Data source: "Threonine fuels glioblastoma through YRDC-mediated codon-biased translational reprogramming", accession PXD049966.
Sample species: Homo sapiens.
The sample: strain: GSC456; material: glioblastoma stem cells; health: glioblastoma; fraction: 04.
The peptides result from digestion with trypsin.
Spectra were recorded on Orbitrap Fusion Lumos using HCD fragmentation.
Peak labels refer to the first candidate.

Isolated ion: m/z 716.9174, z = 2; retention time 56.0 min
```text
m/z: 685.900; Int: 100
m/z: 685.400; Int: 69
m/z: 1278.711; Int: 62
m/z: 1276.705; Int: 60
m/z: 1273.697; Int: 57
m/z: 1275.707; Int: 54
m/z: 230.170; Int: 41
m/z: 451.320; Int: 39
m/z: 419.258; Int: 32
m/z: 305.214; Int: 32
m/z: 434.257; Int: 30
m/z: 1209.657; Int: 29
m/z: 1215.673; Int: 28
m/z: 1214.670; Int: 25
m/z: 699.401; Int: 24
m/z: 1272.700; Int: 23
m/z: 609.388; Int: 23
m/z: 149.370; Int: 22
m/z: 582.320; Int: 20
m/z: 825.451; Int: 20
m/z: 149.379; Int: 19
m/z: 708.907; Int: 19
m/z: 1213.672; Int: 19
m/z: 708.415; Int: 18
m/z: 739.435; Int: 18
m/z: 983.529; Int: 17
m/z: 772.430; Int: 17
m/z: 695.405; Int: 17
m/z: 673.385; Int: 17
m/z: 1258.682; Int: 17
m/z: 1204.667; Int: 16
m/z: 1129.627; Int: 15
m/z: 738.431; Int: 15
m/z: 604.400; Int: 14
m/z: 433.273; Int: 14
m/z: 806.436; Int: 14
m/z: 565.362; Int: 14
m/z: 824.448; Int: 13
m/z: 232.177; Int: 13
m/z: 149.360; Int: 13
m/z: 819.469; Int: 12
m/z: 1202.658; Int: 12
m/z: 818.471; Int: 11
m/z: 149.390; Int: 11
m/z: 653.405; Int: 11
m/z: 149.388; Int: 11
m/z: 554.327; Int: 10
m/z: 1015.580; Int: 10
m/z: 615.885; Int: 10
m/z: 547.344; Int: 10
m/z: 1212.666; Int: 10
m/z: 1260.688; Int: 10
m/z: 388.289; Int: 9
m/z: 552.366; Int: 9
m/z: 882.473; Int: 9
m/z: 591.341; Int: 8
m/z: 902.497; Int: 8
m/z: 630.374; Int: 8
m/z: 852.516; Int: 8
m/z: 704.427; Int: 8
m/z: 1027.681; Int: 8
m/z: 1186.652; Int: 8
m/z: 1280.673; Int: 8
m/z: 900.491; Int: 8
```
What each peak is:
  451.320 y1 +K(+304.21)
  552.366 y2 +T
  609.388 y3 +G
  738.431 y4 +E
  419.258 b1 +(+304.21)-N
  582.320 b2 +Y
  695.405 b3 +I
  824.448 b4 +E
  806.436 b4-H2O
  554.327 a2
  305.214 intact tag
Peptide: (+304.21)-NYIEGTK(+304.21)
How sure: very high
Alternative assignments: none
Precursor error: -1.1 ppm
Cleavages seen: 6 of 6
Neutral mass: 1431.820 Da